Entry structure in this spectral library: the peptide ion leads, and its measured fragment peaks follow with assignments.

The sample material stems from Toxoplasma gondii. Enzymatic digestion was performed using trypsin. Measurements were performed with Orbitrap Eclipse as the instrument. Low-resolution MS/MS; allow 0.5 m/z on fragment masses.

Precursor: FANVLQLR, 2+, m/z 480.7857
1. 84.05 : 19
2. 86.02 : 68 [imm L/I]
3. 87.01 : 11
4. 101.00 : 8
5. 102.03 : 7
6. 110.06 : 14
7. 120.08 : 100
8. 121.01 : 9
9. 129.09 : 20
10. 130.07 : 10
11. 136.08 : 10
12. 141.10 : 9
13. 147.12 : 11
14. 158.08 : 8 [y1-NH3]
15. 159.07 : 9
16. 169.06 : 8
17. 175.14 : 19 [y1]
18. 185.15 : 10
19. 186.10 : 13
20. 187.12 : 6
21. 191.18 : 22 [a2]
22. 199.14 : 7
23. 201.07 : 10 [b2-H2O]
24. 213.08 : 8
25. 215.12 : 7
26. 219.14 : 14 [b2]
27. 233.20 : 11
28. 235.10 : 9
29. 240.02 : 7
30. 246.13 : 7
31. 258.15 : 6
32. 261.18 : 7
33. 288.08 : 13 [y2]
34. 333.28 : 15 [b3]
35. 355.18 : 7
36. 368.11 : 7
37. 371.36 : 7
38. 393.23 : 6
39. 398.36 : 11
40. 416.38 : 9 [y3]
41. 417.33 : 8
42. 419.27 : 7
43. 432.49 : 6
44. 445.41 : 17
45. 446.27 : 14
46. 460.35 : 9
47. 501.37 : 6
48. 502.56 : 11
49. 529.36 : 32 [y4]
50. 530.37 : 13 [y4 M+1]
51. 531.24 : 7
52. 573.44 : 7
53. 598.51 : 8
54. 599.42 : 8
55. 600.37 : 10
56. 605.23 : 7
57. 613.52 : 12
58. 628.46 : 16 [y5]
59. 635.46 : 13
60. 636.42 : 13
61. 742.54 : 37 [y6]
62. 743.55 : 13 [y6 M+1]
63. 796.61 : 9
64. 813.60 : 11 [y7]
Estimated probability: 99%